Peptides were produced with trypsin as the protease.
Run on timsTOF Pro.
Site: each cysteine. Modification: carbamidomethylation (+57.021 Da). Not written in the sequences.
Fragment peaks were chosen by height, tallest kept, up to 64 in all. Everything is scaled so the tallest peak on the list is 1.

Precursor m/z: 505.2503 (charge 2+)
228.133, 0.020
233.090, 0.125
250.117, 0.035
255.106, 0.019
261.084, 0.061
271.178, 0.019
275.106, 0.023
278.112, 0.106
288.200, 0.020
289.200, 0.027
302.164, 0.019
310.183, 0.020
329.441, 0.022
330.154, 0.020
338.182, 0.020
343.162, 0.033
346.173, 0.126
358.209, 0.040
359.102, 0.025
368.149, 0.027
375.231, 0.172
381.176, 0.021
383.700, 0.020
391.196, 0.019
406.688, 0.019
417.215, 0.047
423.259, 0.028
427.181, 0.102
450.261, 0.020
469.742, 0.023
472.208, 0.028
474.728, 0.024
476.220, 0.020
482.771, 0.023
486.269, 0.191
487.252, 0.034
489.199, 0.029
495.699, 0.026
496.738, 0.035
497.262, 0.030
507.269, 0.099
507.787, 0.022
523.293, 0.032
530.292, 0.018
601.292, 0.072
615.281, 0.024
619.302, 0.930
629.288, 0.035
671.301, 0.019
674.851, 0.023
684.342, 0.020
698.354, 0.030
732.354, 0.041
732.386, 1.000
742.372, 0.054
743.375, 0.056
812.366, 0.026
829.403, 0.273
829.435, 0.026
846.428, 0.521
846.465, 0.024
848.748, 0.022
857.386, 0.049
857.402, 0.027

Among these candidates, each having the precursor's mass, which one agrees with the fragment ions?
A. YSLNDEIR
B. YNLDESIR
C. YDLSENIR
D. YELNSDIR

Candidate B, YNLDESIR.

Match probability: 0.99
Fragment matches: 288.200 -> y2, 375.231 -> y3, 619.302 -> y5, 732.386 -> y6, 846.428 -> y7, 278.112 -> b2, 391.196 -> b3, 271.178 -> y2-17, 358.209 -> y3-17, 486.269 -> y4-18, 487.252 -> y4-17, 601.292 -> y5-18, 829.403 -> y7-17, 261.084 -> b2-17, 489.199 -> b4-17, 250.117 -> a2, 496.738 -> p-17(2+), 228.133 -> int(NL), 343.162 -> int(NLD)